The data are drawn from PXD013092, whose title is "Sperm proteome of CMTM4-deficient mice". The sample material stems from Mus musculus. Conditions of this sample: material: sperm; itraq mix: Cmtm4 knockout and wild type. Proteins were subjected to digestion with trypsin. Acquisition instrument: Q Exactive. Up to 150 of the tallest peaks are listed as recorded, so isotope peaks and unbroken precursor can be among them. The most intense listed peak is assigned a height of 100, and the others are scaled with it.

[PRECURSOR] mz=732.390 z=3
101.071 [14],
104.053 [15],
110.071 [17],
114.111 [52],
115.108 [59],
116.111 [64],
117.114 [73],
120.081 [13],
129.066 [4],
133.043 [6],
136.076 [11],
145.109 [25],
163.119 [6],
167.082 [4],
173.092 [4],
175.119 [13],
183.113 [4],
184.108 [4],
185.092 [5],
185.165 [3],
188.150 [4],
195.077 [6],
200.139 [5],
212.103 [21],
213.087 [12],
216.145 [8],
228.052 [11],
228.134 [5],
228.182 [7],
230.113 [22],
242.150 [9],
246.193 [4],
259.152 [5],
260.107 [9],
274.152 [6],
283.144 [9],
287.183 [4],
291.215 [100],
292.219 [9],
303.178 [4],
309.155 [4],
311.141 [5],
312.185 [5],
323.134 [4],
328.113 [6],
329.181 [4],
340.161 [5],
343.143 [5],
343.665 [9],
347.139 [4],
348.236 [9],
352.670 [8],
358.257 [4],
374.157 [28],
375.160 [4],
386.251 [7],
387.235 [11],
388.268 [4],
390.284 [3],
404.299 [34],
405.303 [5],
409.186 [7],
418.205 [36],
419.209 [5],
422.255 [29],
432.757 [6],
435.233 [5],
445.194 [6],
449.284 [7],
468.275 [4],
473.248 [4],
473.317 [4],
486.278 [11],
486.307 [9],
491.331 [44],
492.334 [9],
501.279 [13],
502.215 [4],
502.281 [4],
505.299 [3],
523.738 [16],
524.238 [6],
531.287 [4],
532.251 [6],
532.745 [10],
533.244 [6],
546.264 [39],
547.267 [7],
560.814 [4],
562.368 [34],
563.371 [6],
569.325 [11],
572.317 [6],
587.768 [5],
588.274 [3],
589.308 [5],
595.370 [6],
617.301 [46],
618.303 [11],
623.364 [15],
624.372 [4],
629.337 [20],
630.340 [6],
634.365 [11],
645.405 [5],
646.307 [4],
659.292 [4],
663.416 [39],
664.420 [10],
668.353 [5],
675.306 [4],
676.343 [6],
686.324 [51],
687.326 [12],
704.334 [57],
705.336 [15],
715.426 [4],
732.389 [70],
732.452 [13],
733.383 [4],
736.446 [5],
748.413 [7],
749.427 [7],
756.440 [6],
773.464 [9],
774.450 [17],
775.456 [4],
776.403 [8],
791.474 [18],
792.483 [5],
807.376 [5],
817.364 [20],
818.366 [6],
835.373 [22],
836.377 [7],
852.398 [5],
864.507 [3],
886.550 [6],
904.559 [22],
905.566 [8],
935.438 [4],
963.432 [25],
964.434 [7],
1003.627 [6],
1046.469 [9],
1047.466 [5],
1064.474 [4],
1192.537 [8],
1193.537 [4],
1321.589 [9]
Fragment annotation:
101.071	imm. Q
104.053	imm. M
114.111	tag reporter
115.108	tag reporter
116.111	tag reporter
117.114	tag reporter
145.109	whole tag
173.092	int. TA
188.150	a1
200.139	int. QV-CO
212.103	int. QT-H2O
216.145	b1
228.134	int. QV
230.113	int. QT
242.150	int. LQ
260.107	int. MQ
291.215	y1
292.219	y1 M+1
303.178	b2
329.181	int. TQV
347.139	int. SMQ
387.235	y6-H2O^2
404.299	y2
405.303	y2 M+1
418.205	b3
419.209	b3 M+1
473.317	y3-H2O
491.331	y3
492.334	y3 M+1
546.264	b4
547.267	b4 M+1
562.368	y4
563.371	y4 M+1
589.308	a5
617.301	b5
618.303	b5 M+1
645.405	y5-H2O
663.416	y5
664.420	y5 M+1
676.343	a6
686.324	b6-H2O
687.326	b6-H2O M+1
704.334	b6
705.336	b6 M+1
732.389	prec^3
773.464	y6-H2O
774.450	y6-NH3
775.456	y6-NH3 M+1
791.474	y6
792.483	y6 M+1
807.376	a7
817.364	b7-H2O
818.366	b7-H2O M+1
835.373	b7
836.377	b7 M+1
886.550	y7-H2O
904.559	y7
905.566	y7 M+1
935.438	a8
963.432	b8
964.434	b8 M+1
1003.627	y8
1046.469	b9-H2O
1047.466	b9-H2O M+1
1064.474	b9
1192.537	b10
1193.537	b10 M+1
Match: [iTRAQ4plex]-ASDQASMQTQVLQTASLK[iTRAQ4plex] (confidence 0.99)
Formula: C86[13C]6H159N25[15N]2O32S | Explained intensity: 68% | Bonds covered: 17 of 17 | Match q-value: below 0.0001 | Protein: Actin-like protein 7A (Actl7a, Q9QY84) | Position in protein: 22-39 | Taxon: Mus musculus | Observed mass: 2194.148 Da | Residues the ladder does not order: none